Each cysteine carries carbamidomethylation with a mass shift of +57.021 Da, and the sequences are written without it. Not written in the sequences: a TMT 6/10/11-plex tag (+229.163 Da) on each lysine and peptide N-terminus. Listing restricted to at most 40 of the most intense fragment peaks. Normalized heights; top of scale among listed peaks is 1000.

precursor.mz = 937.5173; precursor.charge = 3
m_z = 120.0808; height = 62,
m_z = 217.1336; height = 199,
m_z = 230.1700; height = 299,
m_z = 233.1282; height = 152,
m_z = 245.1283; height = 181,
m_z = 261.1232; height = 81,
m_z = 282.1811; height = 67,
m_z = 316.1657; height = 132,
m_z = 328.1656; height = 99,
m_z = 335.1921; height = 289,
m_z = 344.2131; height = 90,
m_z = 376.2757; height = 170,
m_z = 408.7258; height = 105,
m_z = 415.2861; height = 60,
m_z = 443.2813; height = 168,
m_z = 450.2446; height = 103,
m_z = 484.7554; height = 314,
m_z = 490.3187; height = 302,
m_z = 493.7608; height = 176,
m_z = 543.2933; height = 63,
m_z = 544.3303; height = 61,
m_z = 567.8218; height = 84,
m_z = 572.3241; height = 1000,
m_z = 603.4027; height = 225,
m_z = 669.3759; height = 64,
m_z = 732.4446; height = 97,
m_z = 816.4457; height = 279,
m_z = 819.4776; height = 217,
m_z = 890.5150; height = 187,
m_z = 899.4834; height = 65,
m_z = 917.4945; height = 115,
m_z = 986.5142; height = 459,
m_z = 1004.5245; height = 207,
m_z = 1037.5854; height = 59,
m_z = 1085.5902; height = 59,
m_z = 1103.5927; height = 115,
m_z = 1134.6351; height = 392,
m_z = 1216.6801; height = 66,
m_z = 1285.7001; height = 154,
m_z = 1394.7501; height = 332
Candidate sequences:
#1 NVEPFTSVLSLPYPFASEINK (0.99)
Mods: only the fixed ones
Calculated mass: 2809.5308 Da
Intensity explained: 83%
Cleavages seen: 18 of 20
Protein's organism: Homo sapiens
Precursor neutral mass: 2809.530 Da
Stretches of unproven order: S10-L11, P12-Y13
Assignments:
* 120.0808 = F immonium
* 217.1336 = int PF-CO
* 230.1700 = intact tag
* 233.1282 = int PY-CO
* 245.1283 = int PF
* 261.1232 = int PY
* 316.1657 = int PFA
* 344.2131 = b1
* 376.2757 = y1
* 415.2861 = a2
* 443.2813 = b2
* 490.3187 = y2
* 544.3303 = a3
* 567.8218 = y8^2+
* 572.3241 = b3
* 603.4027 = y3
* 669.3759 = b4
* 732.4446 = y4
* 816.4457 = b5
* 819.4776 = y5
* 890.5150 = y6
* 899.4834 = b6-H2O
* 917.4945 = b6
* 986.5142 = b7-H2O
* 1004.5245 = b7
* 1037.5854 = y7
* 1085.5902 = b8-H2O
* 1103.5927 = b8
* 1134.6351 = y8
* 1216.6801 = b9
* 1285.7001 = b10-H2O
* 1394.7501 = y10

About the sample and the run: Sample source (organism): Homo sapiens. Cleavage enzyme: trypsin. Mass spectrometer: Q Exactive. Fragmentation method: HCD.